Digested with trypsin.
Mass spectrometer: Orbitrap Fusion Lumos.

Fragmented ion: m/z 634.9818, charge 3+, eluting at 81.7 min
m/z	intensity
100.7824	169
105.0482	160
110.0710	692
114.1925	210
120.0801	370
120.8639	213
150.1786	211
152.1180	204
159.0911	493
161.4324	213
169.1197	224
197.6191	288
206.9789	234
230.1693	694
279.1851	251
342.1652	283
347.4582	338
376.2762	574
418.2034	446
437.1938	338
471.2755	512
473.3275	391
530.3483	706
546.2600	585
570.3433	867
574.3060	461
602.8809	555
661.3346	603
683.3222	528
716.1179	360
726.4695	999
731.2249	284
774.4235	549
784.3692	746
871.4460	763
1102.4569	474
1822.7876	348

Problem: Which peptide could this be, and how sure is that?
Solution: (tmt)-GPSVWDTFTHQGGER (very strong)

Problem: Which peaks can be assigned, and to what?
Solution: 418.2034: y4; 546.2600: y5; 683.3222: y6; 342.1652: y6^2+; 784.3692: y7; 471.2755: b3; 570.3433: b4; 871.4460: b6; 110.0710: imm H; 120.0801: imm F; 159.0911: imm W; 230.1693: cleaved tag